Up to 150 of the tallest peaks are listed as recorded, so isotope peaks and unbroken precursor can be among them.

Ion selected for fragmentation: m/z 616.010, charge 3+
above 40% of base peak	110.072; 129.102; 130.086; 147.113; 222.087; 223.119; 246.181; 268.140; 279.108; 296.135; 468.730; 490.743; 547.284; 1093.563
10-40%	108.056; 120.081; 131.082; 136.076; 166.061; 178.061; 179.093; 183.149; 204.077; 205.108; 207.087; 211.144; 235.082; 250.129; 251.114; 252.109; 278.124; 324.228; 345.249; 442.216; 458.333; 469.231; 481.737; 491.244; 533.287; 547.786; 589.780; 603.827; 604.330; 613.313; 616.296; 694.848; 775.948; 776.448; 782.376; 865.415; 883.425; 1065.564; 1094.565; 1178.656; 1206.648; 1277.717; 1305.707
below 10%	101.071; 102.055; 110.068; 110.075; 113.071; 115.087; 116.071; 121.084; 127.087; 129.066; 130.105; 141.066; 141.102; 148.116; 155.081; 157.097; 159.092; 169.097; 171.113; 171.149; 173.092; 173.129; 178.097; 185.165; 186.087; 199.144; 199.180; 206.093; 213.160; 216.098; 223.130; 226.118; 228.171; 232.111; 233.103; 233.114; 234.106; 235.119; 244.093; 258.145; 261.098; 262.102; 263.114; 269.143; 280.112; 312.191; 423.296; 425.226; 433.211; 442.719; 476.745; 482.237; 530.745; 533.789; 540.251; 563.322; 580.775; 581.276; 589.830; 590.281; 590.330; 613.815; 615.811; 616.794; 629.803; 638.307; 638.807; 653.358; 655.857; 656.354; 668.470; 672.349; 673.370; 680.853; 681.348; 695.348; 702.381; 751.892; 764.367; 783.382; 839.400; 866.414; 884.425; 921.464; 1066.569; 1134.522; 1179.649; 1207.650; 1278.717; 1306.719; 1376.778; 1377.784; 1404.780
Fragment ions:
mz,ion
147.11,y1 +K
246.18,y2 +V
345.25,y3 +V
173.13,y3²⁺
458.33,y4 +I
668.47,y6 +PI
775.95,y14²⁺
563.32,y15³⁺ +H
296.14,b2 +[Carbamidomethyl]-TH
589.78,b10²⁺
638.31,b11²⁺ +P
694.85,b12²⁺ +I
129.10,y1-H2O
130.09,y1-NH3
228.17,y2-H2O
278.12,b2-H2O
530.75,b9-NH3²⁺
580.78,b10-H2O²⁺
131.08,a1
268.14,a2
312.19,internal TPI
324.23,internal PII
423.30,internal PIIV
425.23,internal PGNR
540.25,internal PGNRD
102.06,immonium E
110.07,immonium H
130.11,y1-H2O isotope
148.12,y1 isotope
269.14,a2 isotope
581.28,b10-H2O²⁺ isotope
590.28,b10²⁺ isotope
638.81,b11²⁺ isotope
695.35,b12²⁺ isotope
776.45,y14²⁺ isotope
Peptide call: [Carbamidomethyl]-THPGNRDLETPIIVVK, very weak; alternatively TH[Carbamidomethyl]PGNRDLETPIIVVK, very weak

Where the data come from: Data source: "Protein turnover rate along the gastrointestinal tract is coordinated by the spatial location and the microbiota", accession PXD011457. organism=Mus musculus. Sample conditions: fraction: SAX fraction pH 11. The digestion used trypsin. Fragmentation was done with HCD.